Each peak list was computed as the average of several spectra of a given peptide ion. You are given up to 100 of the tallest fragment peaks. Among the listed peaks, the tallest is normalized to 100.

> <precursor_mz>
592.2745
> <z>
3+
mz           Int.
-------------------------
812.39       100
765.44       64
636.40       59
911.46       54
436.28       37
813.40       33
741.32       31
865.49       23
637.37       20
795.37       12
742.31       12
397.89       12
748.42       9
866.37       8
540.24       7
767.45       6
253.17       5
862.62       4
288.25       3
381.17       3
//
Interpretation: SNHDTADAVVESLSDSK (prob. 90%)
Modifications: none
Explained intensity: 88%
Cleavages seen: 6 of 16
Stretches of unproven order: S1-D7, S12-L13, S14-K17
Annotated peaks:
b8	812.39
y7	765.44
y6	636.40
b9	911.46
y4	436.28
b8 iso1	813.40
b7	741.32
y6 iso1	637.37
b8-NH3	795.37
b7 iso1	742.31
b8-H2O^2	397.89
y7-NH3	748.42

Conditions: Material from Zea mays was analysed. Fragmentation mode: HCD. Expect fragment mass errors of up to 0.5 m/z.